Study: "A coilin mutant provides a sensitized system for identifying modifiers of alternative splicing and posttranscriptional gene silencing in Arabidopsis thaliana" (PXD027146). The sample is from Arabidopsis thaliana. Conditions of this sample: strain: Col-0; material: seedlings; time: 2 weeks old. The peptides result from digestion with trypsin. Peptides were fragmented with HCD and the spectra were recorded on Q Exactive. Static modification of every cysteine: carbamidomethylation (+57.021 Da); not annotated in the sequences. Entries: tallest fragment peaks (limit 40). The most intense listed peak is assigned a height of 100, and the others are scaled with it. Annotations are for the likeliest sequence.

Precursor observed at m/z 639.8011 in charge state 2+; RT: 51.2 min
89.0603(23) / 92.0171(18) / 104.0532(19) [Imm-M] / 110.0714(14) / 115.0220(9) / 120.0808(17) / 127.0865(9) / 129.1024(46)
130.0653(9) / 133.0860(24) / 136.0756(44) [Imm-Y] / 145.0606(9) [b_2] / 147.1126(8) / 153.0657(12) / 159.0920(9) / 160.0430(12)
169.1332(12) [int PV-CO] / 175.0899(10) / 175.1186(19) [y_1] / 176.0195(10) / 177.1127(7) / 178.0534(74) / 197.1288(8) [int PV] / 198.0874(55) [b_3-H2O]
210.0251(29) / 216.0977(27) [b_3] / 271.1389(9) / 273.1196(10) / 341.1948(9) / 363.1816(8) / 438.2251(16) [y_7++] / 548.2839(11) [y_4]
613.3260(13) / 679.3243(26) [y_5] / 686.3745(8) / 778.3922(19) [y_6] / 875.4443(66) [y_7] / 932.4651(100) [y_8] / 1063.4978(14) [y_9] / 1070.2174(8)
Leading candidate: GSAMGPVMN[Ammonia-loss]YLR
Reliability: 0.70
Also possible: something else, 0.30
Measured neutral mass: 1277.588 Da